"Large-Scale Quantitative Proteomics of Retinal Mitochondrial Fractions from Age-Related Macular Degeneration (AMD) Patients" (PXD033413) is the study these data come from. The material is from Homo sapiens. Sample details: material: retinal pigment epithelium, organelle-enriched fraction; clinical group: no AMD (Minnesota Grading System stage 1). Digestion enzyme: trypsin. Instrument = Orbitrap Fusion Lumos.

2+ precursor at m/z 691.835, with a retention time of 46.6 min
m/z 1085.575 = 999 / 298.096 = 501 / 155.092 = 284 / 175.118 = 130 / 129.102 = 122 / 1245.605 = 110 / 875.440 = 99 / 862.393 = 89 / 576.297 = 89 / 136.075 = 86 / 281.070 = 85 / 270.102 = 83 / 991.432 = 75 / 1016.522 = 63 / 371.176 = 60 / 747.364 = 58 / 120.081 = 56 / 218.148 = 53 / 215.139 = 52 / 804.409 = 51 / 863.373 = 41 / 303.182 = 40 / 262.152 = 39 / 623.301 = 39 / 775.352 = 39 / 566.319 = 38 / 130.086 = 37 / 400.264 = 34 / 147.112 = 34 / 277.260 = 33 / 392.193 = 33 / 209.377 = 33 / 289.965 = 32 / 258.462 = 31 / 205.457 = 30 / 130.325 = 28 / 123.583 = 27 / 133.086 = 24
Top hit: HC[+57.0215]PLAIDC[+57.0215]LQR, 99%
Modifications: carbamidomethylation on C2 and carbamidomethylation on C8
Formula: C57H95N19O17S2
Bond coverage: 7 of 10
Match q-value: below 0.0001
Source protein: Unconventional myosin-VIIa (MYO7A, Q13402)
Taxon: Homo sapiens
Observed mass: 1381.655 Da
Residues whose order the peaks leave open: P3-L4, I6-D7, C8-L9
What each peak is: y1 (175.118); a2 (270.102); b2 (298.096); y2 (303.182); C[+57.0215]PL internal (371.176); y4 (576.297); y10 2+ (623.301); y6 (804.409); y7 (875.440); y9 (1085.575); y10 (1245.605)